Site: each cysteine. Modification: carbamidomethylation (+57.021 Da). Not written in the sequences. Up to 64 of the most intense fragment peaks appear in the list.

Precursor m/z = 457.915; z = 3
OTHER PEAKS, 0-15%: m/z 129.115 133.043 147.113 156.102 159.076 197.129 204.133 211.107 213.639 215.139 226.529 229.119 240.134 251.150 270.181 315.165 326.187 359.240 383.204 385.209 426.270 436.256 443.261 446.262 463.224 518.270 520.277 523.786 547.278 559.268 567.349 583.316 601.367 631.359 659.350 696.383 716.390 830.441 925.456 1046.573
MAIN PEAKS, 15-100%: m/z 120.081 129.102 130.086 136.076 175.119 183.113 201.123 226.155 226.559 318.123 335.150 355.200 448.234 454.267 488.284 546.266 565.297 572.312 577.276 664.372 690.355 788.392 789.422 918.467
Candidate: EVPKEVLEICR (99%)
Modified residues: only the fixed ones
Chemical formula: C59H102N16O19S
Intensity explained: 52%
Bonds covered: 9 of 10
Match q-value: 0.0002
Explained peaks: 175.119 -> y1; 335.150 -> y2; 448.234 -> y3; 577.276 -> y4; 690.355 -> y5; 789.422 -> y6; 918.467 -> y7; 1046.573 -> y8; 523.786 -> y8(2+); 572.312 -> y9(2+); 229.119 -> b2; 454.267 -> b4; 583.316 -> b5; 318.123 -> y2-NH3; 559.268 -> y4-H2O; 211.107 -> b2-H2O; 436.256 -> b4-H2O; 565.297 -> b5-H2O; 664.372 -> b6-H2O; 201.123 -> a2; 426.270 -> a4; 197.129 -> int VP; 226.155 -> int PK; 355.200 -> int PKE; 567.349 -> int PKEVL; 129.115 -> imm. R; 133.043 -> imm. C(cam)

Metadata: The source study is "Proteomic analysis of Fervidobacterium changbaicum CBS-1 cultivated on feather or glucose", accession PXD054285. The biological material was derived from Fervidobacterium changbaicum. Conditions of this sample: strain: CBS-1; genome: CP026721. The enzyme used for digestion was trypsin. Tandem mass spectra were obtained on Orbitrap Exploris 480.